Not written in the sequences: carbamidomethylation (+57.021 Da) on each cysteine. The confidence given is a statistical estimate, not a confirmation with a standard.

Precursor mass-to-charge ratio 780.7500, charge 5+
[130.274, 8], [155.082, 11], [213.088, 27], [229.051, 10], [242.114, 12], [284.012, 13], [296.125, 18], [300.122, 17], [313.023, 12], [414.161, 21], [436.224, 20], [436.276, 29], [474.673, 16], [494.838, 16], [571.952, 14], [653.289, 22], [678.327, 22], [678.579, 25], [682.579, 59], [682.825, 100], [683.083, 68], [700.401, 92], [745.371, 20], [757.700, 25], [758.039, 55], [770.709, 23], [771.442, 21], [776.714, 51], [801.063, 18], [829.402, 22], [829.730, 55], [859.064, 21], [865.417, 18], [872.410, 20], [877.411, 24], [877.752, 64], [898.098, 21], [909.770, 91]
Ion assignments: [(700.401, "y7"), (771.442, "y8"), (745.371, "y14++"), (757.700, "y21+++"), (776.714, "y22+++"), (829.402, "y24+++"), (877.411, "y26+++"), (909.770, "y27+++"), (213.088, "b2-H2O"), (300.122, "b3-H2O"), (414.161, "b5-H2O"), (242.114, "int PGS"), (758.039, "y21+++ iso1"), (829.730, "y24+++ iso1"), (877.752, "y26+++ iso1")]
Likeliest peptide: ETSGGPDSPDTEPGSSAGPTQRPSDNSHNEHAPASQGLK, possible
Observed mass: 3898.714 Da

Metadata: This sample is of Homo sapiens origin. Fragmentation technique: HCD.